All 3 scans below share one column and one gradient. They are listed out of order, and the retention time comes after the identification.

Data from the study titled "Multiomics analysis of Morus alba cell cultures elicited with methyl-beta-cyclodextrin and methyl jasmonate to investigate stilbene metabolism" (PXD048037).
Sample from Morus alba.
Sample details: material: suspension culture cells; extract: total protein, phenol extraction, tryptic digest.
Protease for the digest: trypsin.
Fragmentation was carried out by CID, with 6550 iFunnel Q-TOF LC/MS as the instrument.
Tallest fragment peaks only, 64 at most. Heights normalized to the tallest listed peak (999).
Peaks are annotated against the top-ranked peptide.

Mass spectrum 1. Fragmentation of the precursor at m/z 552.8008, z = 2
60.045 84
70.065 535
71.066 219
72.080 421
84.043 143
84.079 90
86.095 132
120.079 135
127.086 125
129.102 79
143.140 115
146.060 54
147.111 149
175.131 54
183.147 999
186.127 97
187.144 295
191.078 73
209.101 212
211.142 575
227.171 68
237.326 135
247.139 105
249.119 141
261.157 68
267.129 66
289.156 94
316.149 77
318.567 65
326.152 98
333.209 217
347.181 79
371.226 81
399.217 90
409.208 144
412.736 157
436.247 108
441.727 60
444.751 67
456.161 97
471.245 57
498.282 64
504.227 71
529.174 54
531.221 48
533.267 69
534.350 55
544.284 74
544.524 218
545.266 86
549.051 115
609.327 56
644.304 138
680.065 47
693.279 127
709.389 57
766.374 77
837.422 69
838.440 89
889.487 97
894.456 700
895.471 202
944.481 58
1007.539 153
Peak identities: y1 = 147.111 | y3 = 333.209 | y5 = 609.327 | y7 = 837.422 | y8 = 894.456 | y9 = 1007.539 | b2 = 211.142 | y1-H2O = 129.102 | a2 = 183.147 | precursor-NH3^2 = 544.284 | internal ESV = 316.149 | internal IGEV = 399.217 | immonium S = 60.045 | immonium P = 70.065 | immonium V = 72.080 | immonium E-H2O = 84.043 | immonium K-NH3 = 84.079 | immonium L/I = 86.095 | immonium F = 120.079
Likeliest peptide: PIGEVFESVK
Conf.: 99%
tR = 50.5 min

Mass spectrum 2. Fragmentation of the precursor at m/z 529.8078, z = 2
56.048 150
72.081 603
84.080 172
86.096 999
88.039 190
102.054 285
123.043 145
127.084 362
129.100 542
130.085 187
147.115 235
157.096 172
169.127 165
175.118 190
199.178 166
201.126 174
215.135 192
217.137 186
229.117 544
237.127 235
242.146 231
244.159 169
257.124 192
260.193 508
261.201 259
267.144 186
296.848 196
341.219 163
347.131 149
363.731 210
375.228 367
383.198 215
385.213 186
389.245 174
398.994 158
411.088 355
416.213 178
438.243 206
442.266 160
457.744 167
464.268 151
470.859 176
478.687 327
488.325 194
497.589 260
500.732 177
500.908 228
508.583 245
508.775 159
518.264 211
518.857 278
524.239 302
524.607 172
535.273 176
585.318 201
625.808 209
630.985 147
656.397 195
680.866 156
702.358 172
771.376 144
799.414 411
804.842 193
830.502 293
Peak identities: y1 = 147.115 | y2 = 260.193 | y3 = 375.228 | y7 = 830.502 | b2 = 229.117 | b5 = 585.318 | b7 = 799.414 | y1-H2O = 129.100 | y1-NH3 = 130.085 | a2 = 201.126 | immonium V = 72.081 | immonium K-NH3 = 84.080 | immonium L/I = 86.096 | immonium D = 88.039 | immonium E = 102.054
Likeliest peptide: VEDLKVDLK
Conf.: 95%
tR = 58.6 min

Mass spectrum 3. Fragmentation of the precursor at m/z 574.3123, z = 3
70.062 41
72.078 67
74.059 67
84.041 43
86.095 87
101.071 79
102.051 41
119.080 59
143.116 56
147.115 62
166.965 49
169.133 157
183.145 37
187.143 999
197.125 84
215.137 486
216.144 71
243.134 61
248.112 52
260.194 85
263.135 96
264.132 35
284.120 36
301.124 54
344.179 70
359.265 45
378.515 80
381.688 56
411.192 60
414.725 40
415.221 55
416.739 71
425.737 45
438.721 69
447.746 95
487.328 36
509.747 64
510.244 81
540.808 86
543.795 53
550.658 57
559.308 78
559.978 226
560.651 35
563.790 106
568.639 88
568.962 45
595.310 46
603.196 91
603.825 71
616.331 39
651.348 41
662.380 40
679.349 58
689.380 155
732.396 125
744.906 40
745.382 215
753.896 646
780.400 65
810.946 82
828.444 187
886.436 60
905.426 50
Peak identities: y1 = 147.115 | y1^2 = 74.059 | y2 = 260.194 | y3 = 359.265 | y4 = 487.328 | y7 = 828.444 | y7^2 = 414.725 | y10^2 = 603.825 | y11^2 = 689.380 | y12^2 = 753.896 | b2 = 215.137 | b3 = 344.179 | b6 = 780.400 | y10-NH3^2 = 595.310 | y12-H2O^2 = 744.906 | y12-NH3^2 = 745.382 | b2-H2O = 197.125 | a2 = 187.143 | precursor-NH3^3 = 568.639 | internal IE = 243.134 | immonium V = 72.078 | immonium L/I = 86.095 | immonium Q = 101.071
Likeliest peptide: TIEK(carb)QHIPEDQVLK
Conf.: 90%
tR = 40.5 min